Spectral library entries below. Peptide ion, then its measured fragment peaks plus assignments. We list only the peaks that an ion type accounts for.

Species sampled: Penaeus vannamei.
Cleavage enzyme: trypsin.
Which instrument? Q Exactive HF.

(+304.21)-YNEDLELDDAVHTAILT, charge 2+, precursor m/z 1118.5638
110.071;999 [imm(H)]
221.102;82 [internal-HT-H2O]
239.112;237 [internal-HT]
286.174;52 [internal-TAI]
310.151;111 [internal-HTA]
344.143;83 [internal-LDD]
423.235;107 [internal-HTAI]
440.275;72 [a1]
468.271;243 [b1]
582.317;103 [b2]
711.355;113 [b3]
826.382;254 [b4]
859.907;136 [b12++]
901.428;240 [b13-H2O++]
910.433;124 [b13++]
936.940;144 [b14-H2O++]
939.471;146 [b5]
945.951;68 [b14++]
946.448;103 [b14++ isotope]
1068.509;234 [b6]
1181.593;71 [b7]
1296.608;81 [b8]
1411.638;151 [b9]
1482.680;197 [b10]
1581.746;278 [b11]
ID confidence: 99%

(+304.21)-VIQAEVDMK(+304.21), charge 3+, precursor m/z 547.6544
101.071;183 [imm(Q)]
102.055;182 [imm(E)]
104.053;133 [imm(M)]
404.278;999 [b1]
451.315;958 [y1]
517.363;460 [b2]
582.358;363 [y2]
645.421;389 [b3]
697.383;369 [y3]
716.459;225 [b4]
796.454;117 [y4]
845.501;330 [b5]
ID confidence: 99%